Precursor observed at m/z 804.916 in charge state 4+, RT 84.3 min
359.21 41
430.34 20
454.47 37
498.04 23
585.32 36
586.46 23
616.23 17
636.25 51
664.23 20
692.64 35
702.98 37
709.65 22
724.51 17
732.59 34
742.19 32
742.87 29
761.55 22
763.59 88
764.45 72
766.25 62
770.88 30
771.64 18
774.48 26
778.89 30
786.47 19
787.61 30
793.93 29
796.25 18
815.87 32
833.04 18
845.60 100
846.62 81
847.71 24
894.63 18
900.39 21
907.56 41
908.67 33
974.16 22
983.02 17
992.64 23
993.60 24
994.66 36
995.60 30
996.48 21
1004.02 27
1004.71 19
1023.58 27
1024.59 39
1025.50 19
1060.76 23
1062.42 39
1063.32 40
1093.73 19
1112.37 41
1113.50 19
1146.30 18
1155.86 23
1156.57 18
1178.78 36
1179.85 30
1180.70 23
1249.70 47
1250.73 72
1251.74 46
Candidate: LRPLSYPQTDVFLVC(cam)FSVVSPSSFENVK at M+1
Match confidence: tentative
Runners-up: LRPLSYPQ(deam)TDVFLVC(cam)FSVVSPSSFENVK - doubtful; LR(cit)PLSYPQTDVFLVC(cam)FSVVSPSSFENVK - doubtful
Peak identities for the leading candidate: y8 907.56; y8²⁺ 454.47; y9 994.66; y9²⁺ 498.04; y10 1093.73; y14²⁺ 793.93; y16²⁺ 900.39; b12²⁺ 709.65; b13²⁺ 766.25; b14²⁺ 815.87; b18²⁺ 1062.42; b20-H2O²⁺ 1146.30; y5 or b11²⁺ 636.25

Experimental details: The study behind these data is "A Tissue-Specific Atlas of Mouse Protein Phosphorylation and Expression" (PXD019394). The sample comes from Mus musculus. Recorded for this sample: run type: fraction series; material: brain; extract: whole proteome, in-gel tryptic digest; fraction: 11. Enzyme used for proteolysis: trypsin. MS2 spectra: CID, acquired on LTQ Orbitrap. MS2 resolution: low (0.5 m/z tolerance).